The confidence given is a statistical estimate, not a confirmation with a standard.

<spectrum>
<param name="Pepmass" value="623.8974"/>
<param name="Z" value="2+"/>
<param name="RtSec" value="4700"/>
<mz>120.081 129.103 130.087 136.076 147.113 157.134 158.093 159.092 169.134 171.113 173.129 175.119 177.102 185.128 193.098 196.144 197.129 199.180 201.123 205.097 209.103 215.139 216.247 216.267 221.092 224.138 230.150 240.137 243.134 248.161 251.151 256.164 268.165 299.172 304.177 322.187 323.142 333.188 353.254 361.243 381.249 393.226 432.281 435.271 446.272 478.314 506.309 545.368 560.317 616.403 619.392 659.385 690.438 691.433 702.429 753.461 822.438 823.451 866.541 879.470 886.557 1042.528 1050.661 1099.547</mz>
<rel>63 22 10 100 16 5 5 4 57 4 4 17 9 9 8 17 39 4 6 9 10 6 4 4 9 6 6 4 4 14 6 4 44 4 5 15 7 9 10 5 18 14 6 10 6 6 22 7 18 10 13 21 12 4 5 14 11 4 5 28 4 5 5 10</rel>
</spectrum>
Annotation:
| m/z | ion |
|---|---|
| 147.113 | y1 +K |
| 248.161 | y2 +T |
| 361.243 | y3 +L |
| 432.281 | y4 +A |
| 545.368 | y5 +L |
| 616.403 | y6 +A |
| 753.461 | y7 +H |
| 866.541 | y8 +I |
| 1050.661 | y10 +AL |
| 197.129 | b2 +PV |
| 268.165 | b3 +A |
| 381.249 | b4 +L |
| 702.429 | b7 +IHA |
| 886.557 | b9 +LA |
| 129.103 | y1-H2O |
| 130.087 | y1-NH3 |
| 230.150 | y2-H2O |
| 169.134 | a2 |
| 353.254 | a4 |
| 256.164 | internal-ALA |
| 322.187 | internal-IHA |
| 393.226 | internal-HALA |
| 435.271 | internal-ALIH |
What it could be:
1. PVALIHALALTK, 99%
Modifications: none; Elemental formula: C59H103N15O14; Calculated mass: 1245.7809 Da; Cleavages seen: 10 of 11; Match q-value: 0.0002; From protein: Fumarate hydratase class II (fumC, B4EVY7); Organism: Proteus mirabilis; Precursor neutral mass: 1245.780 Da; Residues whose order the peaks leave open: P1-V2

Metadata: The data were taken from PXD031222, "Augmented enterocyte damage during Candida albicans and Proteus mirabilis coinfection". The study covers Candida albicans and Proteus mirabilis HI4320. Sample conditions: strain: HI4320; medium: KBM cell culture medium; treatment: none (unconditioned medium); time: 5 h. The proteins had been digested by trypsin. For these measurements the instrument was Q Exactive HF.